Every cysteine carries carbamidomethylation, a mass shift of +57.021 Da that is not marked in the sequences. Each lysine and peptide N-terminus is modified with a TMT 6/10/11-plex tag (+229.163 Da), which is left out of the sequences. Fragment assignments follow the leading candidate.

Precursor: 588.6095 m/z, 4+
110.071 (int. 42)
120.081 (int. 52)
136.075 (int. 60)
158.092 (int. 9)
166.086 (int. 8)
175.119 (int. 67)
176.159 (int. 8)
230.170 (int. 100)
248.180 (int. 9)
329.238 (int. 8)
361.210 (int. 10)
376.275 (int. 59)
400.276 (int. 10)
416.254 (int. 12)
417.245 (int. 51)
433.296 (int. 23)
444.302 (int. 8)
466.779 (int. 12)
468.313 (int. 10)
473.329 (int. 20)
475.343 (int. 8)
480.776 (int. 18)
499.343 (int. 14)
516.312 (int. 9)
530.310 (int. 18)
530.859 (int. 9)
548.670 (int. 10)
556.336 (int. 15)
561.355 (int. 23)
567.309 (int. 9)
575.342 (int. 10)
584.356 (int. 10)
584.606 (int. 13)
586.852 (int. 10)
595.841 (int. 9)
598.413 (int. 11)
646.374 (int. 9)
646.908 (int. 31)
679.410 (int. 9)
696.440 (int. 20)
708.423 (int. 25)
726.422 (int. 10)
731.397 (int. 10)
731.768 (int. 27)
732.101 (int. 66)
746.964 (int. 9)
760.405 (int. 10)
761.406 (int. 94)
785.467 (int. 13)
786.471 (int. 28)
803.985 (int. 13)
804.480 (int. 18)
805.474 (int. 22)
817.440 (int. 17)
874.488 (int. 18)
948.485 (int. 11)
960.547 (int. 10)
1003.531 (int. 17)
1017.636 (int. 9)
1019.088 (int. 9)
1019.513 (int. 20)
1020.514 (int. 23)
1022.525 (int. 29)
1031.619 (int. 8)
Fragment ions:
- 376.275: y1+ +K
- 433.296: y2+ +G
- 561.355: y3+ +Q
- 708.423: y4+ +F
- 646.908: y7++ +INK
- 746.964: y9++ +TV
- 696.440: b5+
- 960.547: b7+ +YT
- 480.776: b7++
- 530.310: b8++ +V
- 586.852: b9++ +I
- 548.670: b11+++ +NK
- 468.313: b2-NH3+
- 679.410: b5-NH3+
- 584.356: prec-NH3++++
- 120.081: F immonium
- 136.075: Y immonium
- 230.170: intact tag
- 584.606: prec-NH3++++ isotope
Possible sequences:
1. RVPGGYTVINKFQGK | almost certain
PTMs: only the fixed ones | Calculated mass: 2350.4094 Da | Share of listed intensity explained: 38% | Organism: Mus musculus | Observed mass: 2350.409 Da | Order not shown by the fragments: R1-G5, N10-K11

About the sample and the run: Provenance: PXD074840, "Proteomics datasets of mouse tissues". This sample is of Mus musculus origin. Conditions of this sample: strain: C57BL/6N; sex: male and female mixed in TMT set. Peptides were generated by digestion with trypsin. Recorded with HCD fragmentation (instrument: Orbitrap Exploris 240).